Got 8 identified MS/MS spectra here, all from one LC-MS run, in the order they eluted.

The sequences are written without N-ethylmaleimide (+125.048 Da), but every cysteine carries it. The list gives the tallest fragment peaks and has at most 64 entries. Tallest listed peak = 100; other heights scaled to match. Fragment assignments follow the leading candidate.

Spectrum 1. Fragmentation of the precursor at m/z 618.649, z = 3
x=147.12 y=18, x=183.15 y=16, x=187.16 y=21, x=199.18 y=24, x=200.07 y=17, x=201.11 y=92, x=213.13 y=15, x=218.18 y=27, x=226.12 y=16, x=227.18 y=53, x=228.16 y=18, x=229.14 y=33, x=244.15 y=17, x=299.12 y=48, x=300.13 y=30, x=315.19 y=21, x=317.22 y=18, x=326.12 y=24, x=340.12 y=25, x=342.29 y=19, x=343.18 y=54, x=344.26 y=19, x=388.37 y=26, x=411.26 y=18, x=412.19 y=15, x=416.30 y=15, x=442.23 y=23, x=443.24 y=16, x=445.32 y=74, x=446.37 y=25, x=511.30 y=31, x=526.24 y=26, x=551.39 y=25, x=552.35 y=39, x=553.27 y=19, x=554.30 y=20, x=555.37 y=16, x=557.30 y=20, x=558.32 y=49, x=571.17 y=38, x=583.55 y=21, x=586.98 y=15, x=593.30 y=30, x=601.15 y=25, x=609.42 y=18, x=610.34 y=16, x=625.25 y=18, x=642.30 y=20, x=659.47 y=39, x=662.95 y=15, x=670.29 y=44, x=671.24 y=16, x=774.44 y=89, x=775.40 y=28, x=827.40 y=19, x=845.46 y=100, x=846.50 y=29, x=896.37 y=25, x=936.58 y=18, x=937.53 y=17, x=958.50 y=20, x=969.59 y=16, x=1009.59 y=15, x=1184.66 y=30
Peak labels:
147.12,y1 +K
218.18,y2 +A
317.22,y3 +V
445.32,y5 +GA
558.32,y6 +L
659.47,y7 +T
774.44,y8 +D
845.46,y9 +A
958.50,y10 +I
1184.66,y12 +PE
593.30,y12^2
229.14,b2 +DL
343.18,b3 +N
571.17,b4 +C
670.29,b5 +V
896.37,b7 +PE
1009.59,b8 +I
326.12,b3-NH3
201.11,a2
315.19,a3
446.37,y5 isotope
671.24,b5 isotope
775.40,y8 isotope
846.50,y9 isotope
Candidates, best first:
#1 DLNCVPEIADTLGAVAK (99%)
Formula: C80H132N20O28S
Matched intensity: 52%

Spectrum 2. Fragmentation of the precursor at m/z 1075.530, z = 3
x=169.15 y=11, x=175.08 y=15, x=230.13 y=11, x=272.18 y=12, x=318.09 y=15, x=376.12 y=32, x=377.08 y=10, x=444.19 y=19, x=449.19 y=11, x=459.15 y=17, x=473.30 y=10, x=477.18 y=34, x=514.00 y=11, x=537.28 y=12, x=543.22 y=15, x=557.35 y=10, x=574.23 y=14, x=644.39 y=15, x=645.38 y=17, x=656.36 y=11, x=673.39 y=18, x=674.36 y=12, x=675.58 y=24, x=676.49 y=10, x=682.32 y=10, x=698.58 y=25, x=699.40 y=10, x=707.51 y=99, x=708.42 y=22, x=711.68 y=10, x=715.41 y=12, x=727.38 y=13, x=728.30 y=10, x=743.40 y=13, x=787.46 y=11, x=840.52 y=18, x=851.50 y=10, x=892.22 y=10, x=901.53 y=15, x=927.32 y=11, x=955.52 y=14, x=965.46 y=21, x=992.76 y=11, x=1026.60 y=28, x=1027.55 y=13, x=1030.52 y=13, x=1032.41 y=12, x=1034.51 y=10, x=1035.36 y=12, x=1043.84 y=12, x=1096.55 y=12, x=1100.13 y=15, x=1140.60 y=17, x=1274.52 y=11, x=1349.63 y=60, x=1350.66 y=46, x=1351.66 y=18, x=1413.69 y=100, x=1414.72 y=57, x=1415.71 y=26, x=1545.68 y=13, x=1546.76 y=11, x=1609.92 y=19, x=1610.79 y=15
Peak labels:
175.08,y1 +R
537.28,y4 +NTM(+15.99)
851.50,y7 +NTV
965.46,y8 +N
1096.55,y9 +M
1413.69,y12 +PGY
707.51,y12^2
1609.92,y14 +PV
1043.84,y18^2
1100.13,y19^2 +L
644.39,b5
743.40,b6 +V
1026.60,b9 +VLA
514.00,b9^2
1034.51,y18-H2O^2
272.18,a2
715.41,a6
1027.55,b9 isotope
1414.72,y12 isotope
1610.79,y14 isotope
Candidates, best first:
#1 WIDTQVVLALPYDTPVPGYMNNTVNTM(+15.99)R (90%)
Formula: C144H222N36O44S2
Matched intensity: 41%

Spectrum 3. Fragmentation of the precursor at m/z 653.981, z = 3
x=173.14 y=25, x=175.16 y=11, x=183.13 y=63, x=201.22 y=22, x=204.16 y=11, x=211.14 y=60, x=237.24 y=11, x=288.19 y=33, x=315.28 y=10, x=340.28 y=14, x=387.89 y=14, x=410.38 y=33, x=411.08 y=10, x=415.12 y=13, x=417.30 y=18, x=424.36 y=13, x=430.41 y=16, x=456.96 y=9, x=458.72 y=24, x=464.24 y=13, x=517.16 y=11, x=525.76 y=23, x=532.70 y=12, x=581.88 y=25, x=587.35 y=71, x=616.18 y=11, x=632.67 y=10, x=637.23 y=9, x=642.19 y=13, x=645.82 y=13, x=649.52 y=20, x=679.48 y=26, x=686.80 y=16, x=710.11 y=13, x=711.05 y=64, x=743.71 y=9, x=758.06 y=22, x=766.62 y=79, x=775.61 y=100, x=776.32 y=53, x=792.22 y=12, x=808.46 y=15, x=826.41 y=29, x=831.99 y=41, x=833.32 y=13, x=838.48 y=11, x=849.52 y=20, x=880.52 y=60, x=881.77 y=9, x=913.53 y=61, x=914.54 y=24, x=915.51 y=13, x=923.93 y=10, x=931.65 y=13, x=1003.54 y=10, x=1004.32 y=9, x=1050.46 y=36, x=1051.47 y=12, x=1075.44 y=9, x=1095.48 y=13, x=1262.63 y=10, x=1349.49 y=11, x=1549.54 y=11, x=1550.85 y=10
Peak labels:
175.16,y1 +R
288.19,y2 +L
417.30,y3 +E
679.48,y5 +FD
340.28,y5^2
826.41,y6 +F
913.53,y7 +S
1050.46,y8 +H
525.76,y8^2
711.05,y11^2 +ACA
775.61,y12^2 +E
831.99,y13^2 +L
880.52,y14^2 +P
587.35,y14^3
923.93,y15^2 +S
201.22,b2 +LS
808.46,y6-H2O
766.62,y12-H2O^2
183.13,b2-H2O
173.14,a2
914.54,y7 isotope
1051.47,y8 isotope
Candidates, best first:
#1 LSPLEACAHSFFDELR (99%)
Formula: C88H130N22O27S
Matched intensity: 56%

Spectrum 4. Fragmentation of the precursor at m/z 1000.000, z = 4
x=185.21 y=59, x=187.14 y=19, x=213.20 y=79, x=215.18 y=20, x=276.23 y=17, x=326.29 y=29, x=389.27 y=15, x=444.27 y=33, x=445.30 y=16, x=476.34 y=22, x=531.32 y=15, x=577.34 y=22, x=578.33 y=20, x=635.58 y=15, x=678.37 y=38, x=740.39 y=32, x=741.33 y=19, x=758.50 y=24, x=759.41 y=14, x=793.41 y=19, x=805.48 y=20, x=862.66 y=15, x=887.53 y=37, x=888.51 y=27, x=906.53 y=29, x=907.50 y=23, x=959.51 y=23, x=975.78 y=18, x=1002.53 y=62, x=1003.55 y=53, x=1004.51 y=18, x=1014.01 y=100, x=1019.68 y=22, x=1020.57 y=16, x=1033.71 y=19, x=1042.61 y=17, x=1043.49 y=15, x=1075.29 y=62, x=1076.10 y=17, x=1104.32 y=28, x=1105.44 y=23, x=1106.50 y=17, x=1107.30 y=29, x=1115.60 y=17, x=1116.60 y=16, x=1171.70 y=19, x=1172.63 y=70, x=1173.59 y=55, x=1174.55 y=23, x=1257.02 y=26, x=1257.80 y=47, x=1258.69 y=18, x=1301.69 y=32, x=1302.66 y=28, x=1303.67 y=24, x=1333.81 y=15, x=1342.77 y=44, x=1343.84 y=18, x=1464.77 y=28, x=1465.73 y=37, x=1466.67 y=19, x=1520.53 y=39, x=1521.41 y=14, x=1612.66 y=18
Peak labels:
444.27,y4
531.32,y5 +S
678.37,y6 +F
793.41,y7 +D
906.53,y8 +L
1019.68,y9 +I
635.58,y11^2 +LH
862.66,y15^2
1042.61,y28^3
1075.29,y29^3 +P
213.20,b2 +IV
326.29,b3 +L
959.51,b10
1002.53,y9-NH3
185.21,a2
1020.57,y9 isotope
Candidates, best first:
#1 IVLFGGTSPSPEEGLGDEFDLIDHSDLHILDFSPSLK (99%)
Formula: C181H274N42O60
Matched intensity: 29%

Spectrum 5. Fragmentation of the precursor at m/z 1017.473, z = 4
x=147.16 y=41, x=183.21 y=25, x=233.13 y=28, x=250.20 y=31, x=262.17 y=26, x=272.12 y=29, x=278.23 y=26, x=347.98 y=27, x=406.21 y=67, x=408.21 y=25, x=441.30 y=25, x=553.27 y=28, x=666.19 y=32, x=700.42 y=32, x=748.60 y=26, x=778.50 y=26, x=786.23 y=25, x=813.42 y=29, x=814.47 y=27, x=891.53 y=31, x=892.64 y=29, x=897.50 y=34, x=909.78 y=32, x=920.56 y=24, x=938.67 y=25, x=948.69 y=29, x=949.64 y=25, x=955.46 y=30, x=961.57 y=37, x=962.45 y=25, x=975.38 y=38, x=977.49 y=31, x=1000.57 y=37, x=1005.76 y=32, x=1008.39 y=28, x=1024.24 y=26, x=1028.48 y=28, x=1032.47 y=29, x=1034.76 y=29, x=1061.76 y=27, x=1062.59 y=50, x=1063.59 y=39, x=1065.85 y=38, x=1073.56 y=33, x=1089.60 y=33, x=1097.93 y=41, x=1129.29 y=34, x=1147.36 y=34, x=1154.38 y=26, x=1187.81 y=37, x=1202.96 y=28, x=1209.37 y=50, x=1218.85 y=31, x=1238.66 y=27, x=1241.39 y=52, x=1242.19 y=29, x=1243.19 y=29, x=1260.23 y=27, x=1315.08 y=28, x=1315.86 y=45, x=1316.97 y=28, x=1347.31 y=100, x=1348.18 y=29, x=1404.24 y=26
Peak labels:
147.16,y1 +K
441.30,y3 +FF
961.57,y7
1062.59,y8 +T
1218.85,y10 +GV
891.53,y14^2
1005.76,y16^2 +LD
1097.93,y18^2 +AL
1147.36,y19^2 +V
1241.39,y21^2 +GM
1347.31,y23^2 +PD
1404.24,y24^2 +N
278.23,b2 +NY
406.21,b3 +Q
553.27,b4 +F
700.42,b5 +F
813.42,b6 +I
250.20,a2
962.45,y7 isotope
1063.59,y8 isotope
Candidates, best first:
#1 NYQFFIGENM(+15.99)NPDGMVALLDYREDGVTPYM(+15.99)IFFK (98%)
Formula: C186H268N42O55S3
Matched intensity: 37%

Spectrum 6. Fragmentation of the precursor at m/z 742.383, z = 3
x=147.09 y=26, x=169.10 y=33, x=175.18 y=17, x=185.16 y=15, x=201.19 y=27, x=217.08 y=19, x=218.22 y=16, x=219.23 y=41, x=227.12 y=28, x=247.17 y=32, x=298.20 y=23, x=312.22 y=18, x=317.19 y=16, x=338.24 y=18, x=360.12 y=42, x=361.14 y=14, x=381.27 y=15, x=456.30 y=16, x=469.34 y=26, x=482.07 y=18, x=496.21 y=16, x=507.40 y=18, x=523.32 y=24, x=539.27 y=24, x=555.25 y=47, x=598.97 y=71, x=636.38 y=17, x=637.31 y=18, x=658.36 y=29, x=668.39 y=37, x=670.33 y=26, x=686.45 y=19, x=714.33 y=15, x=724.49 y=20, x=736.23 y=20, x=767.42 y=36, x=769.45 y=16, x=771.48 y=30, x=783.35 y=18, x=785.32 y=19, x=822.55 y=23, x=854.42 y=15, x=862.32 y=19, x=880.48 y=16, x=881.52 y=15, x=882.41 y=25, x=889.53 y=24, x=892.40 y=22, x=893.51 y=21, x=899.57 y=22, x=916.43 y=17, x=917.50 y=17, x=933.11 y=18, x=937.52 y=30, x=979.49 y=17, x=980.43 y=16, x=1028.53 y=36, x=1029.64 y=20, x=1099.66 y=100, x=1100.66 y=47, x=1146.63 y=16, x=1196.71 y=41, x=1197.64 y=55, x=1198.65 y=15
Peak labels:
147.09,y1 +K
218.22,y2 +A
317.19,y3 +V
658.36,y5 +CI
771.48,y6 +L
899.57,y7 +Q
1028.53,y8 +E
1099.66,y9 +A
1196.71,y10 +P
598.97,y10^2
247.17,b2 +FV
916.43,b7
1197.64,b10 +LPA
201.19,y2-NH3
889.53,b14-H2O^2
219.23,a2
1029.64,y8 isotope
1100.66,y9 isotope
1198.65,b10 isotope
Candidates, best first:
#1 FVFPFDYLPAEQLCIVAK (99%)
Formula: C109H157N21O27S
Matched intensity: 41%

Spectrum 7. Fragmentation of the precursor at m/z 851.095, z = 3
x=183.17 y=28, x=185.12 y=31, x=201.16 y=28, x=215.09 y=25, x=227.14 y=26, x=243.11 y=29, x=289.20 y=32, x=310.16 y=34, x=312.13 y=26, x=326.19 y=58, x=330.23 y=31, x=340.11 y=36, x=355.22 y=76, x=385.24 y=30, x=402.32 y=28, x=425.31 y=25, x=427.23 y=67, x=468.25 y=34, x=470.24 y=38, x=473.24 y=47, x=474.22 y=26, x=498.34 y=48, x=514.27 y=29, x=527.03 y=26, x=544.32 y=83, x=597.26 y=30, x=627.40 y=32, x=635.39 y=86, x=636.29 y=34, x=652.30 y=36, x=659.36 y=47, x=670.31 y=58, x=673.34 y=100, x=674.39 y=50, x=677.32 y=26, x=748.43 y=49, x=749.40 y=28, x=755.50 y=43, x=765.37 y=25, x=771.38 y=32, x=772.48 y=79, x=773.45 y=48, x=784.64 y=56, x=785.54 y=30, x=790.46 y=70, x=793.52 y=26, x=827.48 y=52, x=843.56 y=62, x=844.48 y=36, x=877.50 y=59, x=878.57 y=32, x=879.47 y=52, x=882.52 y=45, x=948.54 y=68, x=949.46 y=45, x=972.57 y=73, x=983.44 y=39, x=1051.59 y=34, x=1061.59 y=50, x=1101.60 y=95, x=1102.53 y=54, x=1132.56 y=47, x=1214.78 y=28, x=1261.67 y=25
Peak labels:
289.20,y2 +NR
402.32,y3 +I
473.24,y4 +A
544.32,y5 +A
673.34,y6 +E
772.48,y7 +V
843.56,y8 +A
972.57,y9 +E
1101.60,y10 +E
1214.78,y11 +I
514.27,b4
670.31,b6 +GV
882.52,b8 +IV
983.44,b9 +T
790.46,b14^2
340.11,b2-H2O
652.30,b6-H2O
765.37,b7-H2O
330.23,a2
674.39,y6 isotope
773.45,y7 isotope
844.48,y8 isotope
1102.53,y10 isotope
Candidates, best first:
#1 ECGVGVIVTPEQIEEAVEAAINR (99%)
Formula: C109H179N29O39S
Matched intensity: 42%

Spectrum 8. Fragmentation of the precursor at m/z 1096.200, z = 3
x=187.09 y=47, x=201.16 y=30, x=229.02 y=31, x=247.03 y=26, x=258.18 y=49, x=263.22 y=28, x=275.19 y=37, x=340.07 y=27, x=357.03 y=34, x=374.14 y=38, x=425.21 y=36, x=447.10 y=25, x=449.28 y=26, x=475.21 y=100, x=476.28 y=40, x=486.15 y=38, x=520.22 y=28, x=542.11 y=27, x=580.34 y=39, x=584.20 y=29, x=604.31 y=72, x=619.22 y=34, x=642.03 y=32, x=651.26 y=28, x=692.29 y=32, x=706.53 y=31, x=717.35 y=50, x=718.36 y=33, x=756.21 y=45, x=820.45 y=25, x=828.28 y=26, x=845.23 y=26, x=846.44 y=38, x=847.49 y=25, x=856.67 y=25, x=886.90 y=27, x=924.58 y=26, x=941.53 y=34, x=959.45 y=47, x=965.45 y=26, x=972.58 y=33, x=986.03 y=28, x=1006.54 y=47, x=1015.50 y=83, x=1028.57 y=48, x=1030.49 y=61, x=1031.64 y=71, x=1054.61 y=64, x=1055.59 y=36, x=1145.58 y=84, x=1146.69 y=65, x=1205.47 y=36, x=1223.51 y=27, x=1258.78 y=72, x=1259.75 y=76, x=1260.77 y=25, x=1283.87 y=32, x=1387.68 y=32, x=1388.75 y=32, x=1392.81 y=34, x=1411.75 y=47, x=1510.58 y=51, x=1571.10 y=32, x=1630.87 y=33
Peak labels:
275.19,y2 +QK
374.14,y3 +V
475.21,y4 +T
604.31,y5 +E
717.35,y6 +I
846.44,y7 +E
959.45,y8 +L
1030.49,y9 +A
1145.58,y10 +D
1258.78,y11 +L
1387.68,y12 +E
1630.87,y14 +DQ
580.34,b5
340.07,b6^2 +V
1054.61,b9 +M(+15.99)DL
642.03,b10^2 +C
886.90,b14^2
1571.10,b26^2
449.28,b4-H2O
651.26,a6
941.53,b8 or b15-H2O^2
476.28,y4 isotope
847.49,y7 isotope
1055.59,b9 isotope
1146.69,y10 isotope
1388.75,y12 isotope
Candidates, best first:
#1 IHESIVM(+15.99)DLCQVFDQELDALEIETVQK (99%)
Formula: C143H228N34O50S2
Matched intensity: 46%

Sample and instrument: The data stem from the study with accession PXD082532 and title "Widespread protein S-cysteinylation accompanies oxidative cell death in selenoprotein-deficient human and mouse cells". Species listed for the study: Homo sapiens and Mus musculus. The study asks whether disrupting selenocysteine metabolism upstream of GPX4 drives oxidative cell death, measuring protein S-cysteinylation. PSTK-knockout human HT-1080 cells and Txnrd1-knockout mouse Pfa1 cells were treated with or without buthionine sulfoximine to deplete glutathione, in the presence of liproxstatin-1, and cysteinylated, NEM-capped and unmodified cysteines were quantified in the same run. The sample: extract: in-gel tryptic digest. Protease used: trypsin. Instrument = Orbitrap Fusion Lumos; fragmentation = HCD. Low-resolution MS/MS; allow 0.5 m/z on fragment masses.